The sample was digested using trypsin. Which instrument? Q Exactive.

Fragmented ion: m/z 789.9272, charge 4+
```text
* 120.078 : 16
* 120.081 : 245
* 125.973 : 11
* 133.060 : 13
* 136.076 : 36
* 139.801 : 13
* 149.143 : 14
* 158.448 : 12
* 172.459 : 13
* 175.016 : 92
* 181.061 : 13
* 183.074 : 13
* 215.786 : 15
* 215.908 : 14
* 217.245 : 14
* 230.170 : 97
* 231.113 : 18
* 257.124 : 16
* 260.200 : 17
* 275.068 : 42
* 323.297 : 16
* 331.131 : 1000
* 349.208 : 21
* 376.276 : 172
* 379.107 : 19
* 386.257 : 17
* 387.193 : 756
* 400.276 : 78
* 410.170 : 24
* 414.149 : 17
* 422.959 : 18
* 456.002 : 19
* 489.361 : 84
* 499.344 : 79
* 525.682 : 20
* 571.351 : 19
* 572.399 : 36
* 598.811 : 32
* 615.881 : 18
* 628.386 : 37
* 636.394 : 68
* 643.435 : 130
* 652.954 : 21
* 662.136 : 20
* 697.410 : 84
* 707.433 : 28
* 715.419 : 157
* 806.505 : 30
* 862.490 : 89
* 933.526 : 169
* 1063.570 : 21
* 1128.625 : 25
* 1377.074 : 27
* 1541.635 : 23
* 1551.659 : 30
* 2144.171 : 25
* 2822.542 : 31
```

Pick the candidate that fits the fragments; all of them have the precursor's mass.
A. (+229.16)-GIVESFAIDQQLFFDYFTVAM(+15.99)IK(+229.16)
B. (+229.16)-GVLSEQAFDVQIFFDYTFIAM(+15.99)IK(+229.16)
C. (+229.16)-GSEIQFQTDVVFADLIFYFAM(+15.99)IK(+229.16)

Pick A, (+229.16)-GIVESFAIDQQLFFDYFTVAM(+15.99)IK(+229.16). Matching b and y ions: 11 for A, 7 for B and 4 for C.

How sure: 0.99
Fragment annotation:
imm(F)	120.081
y1	376.276
b7	933.526
b5	715.419
y4-CH4SO	643.435
tag ion	230.170
b6	862.490
b5-H2O	697.410
y2	489.361
b3	499.344
b2	400.276
y3	636.394
b4	628.386
imm(Y)	136.076
y3-CH4SO	572.399
y5	806.505
y4	707.433
internal-FFD	410.170